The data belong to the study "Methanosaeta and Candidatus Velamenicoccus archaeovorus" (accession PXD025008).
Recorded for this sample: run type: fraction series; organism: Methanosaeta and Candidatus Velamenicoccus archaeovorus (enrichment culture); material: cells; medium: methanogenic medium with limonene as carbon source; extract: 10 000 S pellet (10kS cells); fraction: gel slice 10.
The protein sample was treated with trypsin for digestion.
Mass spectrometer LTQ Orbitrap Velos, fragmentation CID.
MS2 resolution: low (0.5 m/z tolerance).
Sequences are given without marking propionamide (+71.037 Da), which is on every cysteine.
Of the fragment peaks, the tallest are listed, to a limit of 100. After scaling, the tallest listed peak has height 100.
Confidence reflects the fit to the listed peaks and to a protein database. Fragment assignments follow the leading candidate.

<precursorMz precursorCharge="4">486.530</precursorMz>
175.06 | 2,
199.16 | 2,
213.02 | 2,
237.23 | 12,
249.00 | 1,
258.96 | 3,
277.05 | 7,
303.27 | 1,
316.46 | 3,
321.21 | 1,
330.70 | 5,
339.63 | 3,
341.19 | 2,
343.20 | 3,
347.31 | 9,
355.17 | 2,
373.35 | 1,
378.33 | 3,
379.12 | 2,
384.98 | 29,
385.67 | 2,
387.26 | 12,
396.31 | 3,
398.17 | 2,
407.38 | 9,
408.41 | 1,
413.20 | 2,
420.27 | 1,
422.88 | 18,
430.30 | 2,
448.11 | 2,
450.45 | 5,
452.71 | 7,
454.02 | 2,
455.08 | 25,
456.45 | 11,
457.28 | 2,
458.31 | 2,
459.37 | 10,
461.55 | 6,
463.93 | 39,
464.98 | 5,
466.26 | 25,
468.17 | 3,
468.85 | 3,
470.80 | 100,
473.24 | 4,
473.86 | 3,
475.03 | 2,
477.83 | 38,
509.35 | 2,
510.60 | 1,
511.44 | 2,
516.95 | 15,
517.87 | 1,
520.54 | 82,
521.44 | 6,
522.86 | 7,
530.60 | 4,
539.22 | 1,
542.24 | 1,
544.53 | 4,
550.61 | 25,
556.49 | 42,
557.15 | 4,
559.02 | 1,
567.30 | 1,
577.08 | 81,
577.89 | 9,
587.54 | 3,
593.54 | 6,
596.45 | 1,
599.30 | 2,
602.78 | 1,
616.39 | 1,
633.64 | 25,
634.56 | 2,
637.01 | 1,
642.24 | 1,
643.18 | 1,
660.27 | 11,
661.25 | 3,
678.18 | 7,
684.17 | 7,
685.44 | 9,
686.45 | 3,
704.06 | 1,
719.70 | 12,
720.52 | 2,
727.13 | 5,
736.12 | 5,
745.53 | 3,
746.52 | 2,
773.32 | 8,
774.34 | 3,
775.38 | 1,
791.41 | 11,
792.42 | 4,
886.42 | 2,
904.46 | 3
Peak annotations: 473.24 y4; 237.23 y4^2; 685.44 y6 +PD; 407.38 y7^2 +K; 463.93 y8^2 +I; 520.54 y9^2 +L; 347.31 y9^3; 577.08 y10^2 +I; 384.98 y10^3; 633.64 y11^2 +L; 422.88 y11^3; 684.17 y12^2 +T; 719.70 y13^2 +A; 556.49 y15^3 +TQ; 277.05 b2 +M(+15.99)E; 791.41 b7; 904.46 b8 +I; 736.12 b13^2; 660.27 b6-H2O; 773.32 b7-H2O; 456.45 y12^3 or y4-NH3; 686.45 y6 isotope; 792.42 b7 isotope
Sequence: M(+15.99)ETQATLILIKPDGLKR, 99%
Mods: oxidation on M1 | Monoisotopic mass: 1942.0921 Da | Cleavages seen: 10 of 16 | Residues the ladder does not order: M1-E2, T3-Q4, P12-D13, G14-R17